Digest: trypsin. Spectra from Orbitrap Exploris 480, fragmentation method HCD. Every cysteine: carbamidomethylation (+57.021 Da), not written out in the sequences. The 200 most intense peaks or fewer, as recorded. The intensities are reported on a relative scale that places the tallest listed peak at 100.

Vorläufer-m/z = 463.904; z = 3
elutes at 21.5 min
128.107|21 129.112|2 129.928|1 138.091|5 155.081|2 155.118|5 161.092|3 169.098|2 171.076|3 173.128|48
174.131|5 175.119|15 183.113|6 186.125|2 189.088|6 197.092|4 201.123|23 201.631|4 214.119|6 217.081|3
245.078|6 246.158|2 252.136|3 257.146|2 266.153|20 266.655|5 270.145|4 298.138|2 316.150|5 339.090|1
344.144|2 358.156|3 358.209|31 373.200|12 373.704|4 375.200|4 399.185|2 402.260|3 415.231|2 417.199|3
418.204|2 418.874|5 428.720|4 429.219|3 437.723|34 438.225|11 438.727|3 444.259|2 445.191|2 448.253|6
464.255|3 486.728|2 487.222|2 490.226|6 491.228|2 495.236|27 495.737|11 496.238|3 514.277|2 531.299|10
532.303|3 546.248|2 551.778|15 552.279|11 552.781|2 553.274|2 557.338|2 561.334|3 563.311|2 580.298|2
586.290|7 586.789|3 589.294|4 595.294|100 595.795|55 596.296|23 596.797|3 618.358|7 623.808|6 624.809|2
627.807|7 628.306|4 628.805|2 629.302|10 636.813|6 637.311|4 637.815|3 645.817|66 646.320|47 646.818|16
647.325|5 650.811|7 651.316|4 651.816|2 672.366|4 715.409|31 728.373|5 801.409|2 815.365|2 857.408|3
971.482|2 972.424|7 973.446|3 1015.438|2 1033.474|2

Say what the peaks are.
y1 +R at 175.119, y3 +AR at 402.260, y3²⁺ at 201.631, y4 +E at 531.299, y4²⁺ at 266.153, y6²⁺ +VD at 373.200, y7²⁺ +E at 437.723, y8²⁺ +D at 495.236, y9²⁺ +L at 551.778, y10²⁺ +S at 595.294, y11²⁺ +T at 645.817, b2 +VT at 201.123, y4-NH3 at 514.277, y4-H2O²⁺ at 257.146, y5-NH3 at 629.302, y6-NH3 at 728.373, y7-NH3 at 857.408, y7-H2O²⁺ at 428.720, y8-NH3²⁺ at 486.728, y10-H2O²⁺ at 586.290, y11-H2O²⁺ at 636.813, b2-H2O at 183.113, b3-H2O at 270.145, a2 at 173.128, TS-CO internal at 161.092, TS-H2O internal at 171.076, TS internal at 189.088, DE-CO internal at 217.081, DE internal at 245.078, SLD-H2O internal at 298.138, SLD internal at 316.150, DEV internal at 344.144, TSLD internal at 417.199, SLDE internal at 445.191, immonium R at 129.112, a2 13C at 174.131, y4²⁺ 13C at 266.655, y6²⁺ 13C at 373.704, TSLD internal 13C at 418.204, y7-H2O²⁺ 13C at 429.219, y7²⁺ 13C at 438.225, y7²⁺ 13C2 at 438.727, y8²⁺ 13C at 495.737, y8²⁺ 13C2 at 496.238, y4 13C at 532.303, y9²⁺ 13C at 552.279, y9²⁺ 13C2 at 552.781, y10-H2O²⁺ 13C at 586.789, y10²⁺ 13C at 595.795, y10²⁺ 13C2 at 596.296, y10²⁺ 13C3 at 596.797, y11-H2O²⁺ 13C at 637.311, y11-H2O²⁺ 13C2 at 637.815, y11²⁺ 13C at 646.320, y11²⁺ 13C2 at 646.818, y11²⁺ 13C3 at 647.325

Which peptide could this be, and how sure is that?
{"VTSLDEVDEARR": 0.99}

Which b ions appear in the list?
b2.

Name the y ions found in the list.
y1, y3, y4, y6, y7, y8, y9, y10 and y11.

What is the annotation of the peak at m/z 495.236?
m/z 495.236 = y8²⁺; the last 8 residues (DEVDEARR), charge 2+.

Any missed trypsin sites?
Yes, 1; the enzyme did not cut after R11.